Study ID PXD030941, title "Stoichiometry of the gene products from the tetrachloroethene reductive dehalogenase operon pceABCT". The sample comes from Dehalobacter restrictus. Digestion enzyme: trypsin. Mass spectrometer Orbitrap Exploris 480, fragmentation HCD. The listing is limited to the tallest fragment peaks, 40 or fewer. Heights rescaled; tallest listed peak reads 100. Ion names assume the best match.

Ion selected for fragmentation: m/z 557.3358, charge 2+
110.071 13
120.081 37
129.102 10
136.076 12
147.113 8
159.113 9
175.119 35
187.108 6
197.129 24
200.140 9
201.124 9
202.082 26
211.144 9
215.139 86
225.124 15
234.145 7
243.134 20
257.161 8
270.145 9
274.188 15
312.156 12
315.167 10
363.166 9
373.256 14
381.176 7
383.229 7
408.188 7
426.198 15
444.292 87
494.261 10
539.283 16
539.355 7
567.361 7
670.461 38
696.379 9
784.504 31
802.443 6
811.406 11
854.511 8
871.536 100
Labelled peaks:
| m/z | ion |
|---|---|
| 175.119 | y(1) +R |
| 274.188 | y(2) +V |
| 373.256 | y(3) +V |
| 444.292 | y(4) +A |
| 670.461 | y(6) +II |
| 784.504 | y(7) +N |
| 871.536 | y(8) +S |
| 243.134 | b(2) +EL |
| 257.161 | y(2)-NH3 |
| 854.511 | y(8)-NH3 |
| 225.124 | b(2)-H2O |
| 312.156 | b(3)-H2O |
| 426.198 | b(4)-H2O |
| 539.283 | b(5)-H2O |
| 215.139 | a(2) |
| 201.124 | internal LS |
| 202.082 | internal SN |
| 315.167 | internal LSN |
Matches:
1. ELSNIIAVVR [almost certain]
Modifications: none | Chemical formula: C49H88N14O15 | Calculated mass: 1112.6554 Da | Mass error: +1.5 ppm